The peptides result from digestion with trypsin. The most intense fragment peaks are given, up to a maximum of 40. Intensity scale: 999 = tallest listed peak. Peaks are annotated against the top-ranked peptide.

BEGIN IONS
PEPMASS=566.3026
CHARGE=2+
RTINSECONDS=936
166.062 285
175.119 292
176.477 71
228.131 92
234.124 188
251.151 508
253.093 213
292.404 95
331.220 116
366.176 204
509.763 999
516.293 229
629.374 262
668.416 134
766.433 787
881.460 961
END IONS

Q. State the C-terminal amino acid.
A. R = arginine.

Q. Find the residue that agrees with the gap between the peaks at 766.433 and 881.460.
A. Measured gap 115.027 versus residue mass 115.027: a match to aspartate (D).

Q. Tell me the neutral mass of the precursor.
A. Taking the proton mass 1.00728 off the m/z and then multiplying by 2 gives 1130.591 Da.

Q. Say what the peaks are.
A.
y8++	509.763
y7	881.460
y6	766.433
b2	251.151
y1	175.119
y5	629.374
y4	516.293
internal-HD	253.093
b3	366.176

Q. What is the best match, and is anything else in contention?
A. IHDHINNLR - 0.99

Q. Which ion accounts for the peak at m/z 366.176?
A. The signal at m/z 366.176 corresponds to b3, namely the first 3 residues (IHD), charge 1+.

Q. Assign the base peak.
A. The ion at m/z 509.763 is y8++, corresponding to the last 8 residues (HDHINNLR), charge 2+.

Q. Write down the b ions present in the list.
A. b2 and b3.